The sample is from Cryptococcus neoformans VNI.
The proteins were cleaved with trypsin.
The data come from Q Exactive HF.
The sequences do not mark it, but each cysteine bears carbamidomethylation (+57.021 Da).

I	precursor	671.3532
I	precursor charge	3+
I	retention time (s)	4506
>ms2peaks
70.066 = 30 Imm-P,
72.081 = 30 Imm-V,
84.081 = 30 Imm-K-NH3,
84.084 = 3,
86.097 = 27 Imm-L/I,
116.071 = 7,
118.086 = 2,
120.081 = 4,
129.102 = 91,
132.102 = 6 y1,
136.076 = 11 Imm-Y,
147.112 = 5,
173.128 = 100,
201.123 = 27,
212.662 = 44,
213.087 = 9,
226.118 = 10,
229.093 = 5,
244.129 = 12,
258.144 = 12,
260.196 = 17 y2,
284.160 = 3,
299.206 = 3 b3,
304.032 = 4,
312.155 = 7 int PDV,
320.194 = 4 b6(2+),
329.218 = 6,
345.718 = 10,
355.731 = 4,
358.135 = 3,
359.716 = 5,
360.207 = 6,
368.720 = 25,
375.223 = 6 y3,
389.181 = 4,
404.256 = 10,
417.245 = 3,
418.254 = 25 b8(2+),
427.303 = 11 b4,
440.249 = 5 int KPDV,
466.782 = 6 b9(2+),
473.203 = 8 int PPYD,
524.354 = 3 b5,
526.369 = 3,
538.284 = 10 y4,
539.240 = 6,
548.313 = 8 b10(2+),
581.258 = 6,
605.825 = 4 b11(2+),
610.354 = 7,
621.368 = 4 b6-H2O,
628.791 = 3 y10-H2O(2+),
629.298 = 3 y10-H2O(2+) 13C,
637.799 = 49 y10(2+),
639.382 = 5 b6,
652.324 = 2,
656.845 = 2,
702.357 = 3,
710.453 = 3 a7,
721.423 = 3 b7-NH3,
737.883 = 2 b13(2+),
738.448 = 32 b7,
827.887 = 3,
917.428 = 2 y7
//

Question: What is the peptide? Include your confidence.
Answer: KGLKPDVPPYDTYYDKL
Probability: 99%

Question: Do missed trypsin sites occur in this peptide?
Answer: Total missed: 2 (after K1 and K16).

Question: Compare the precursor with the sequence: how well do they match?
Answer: The calculated m/z comes out at 671.3507, for an error of +3.7 ppm.

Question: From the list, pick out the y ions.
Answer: y1, y2, y3, y4, y7 and y10.

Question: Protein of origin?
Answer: Elongation factor 2 (CNAG_06840, J9VJJ6), residues 822 to 838.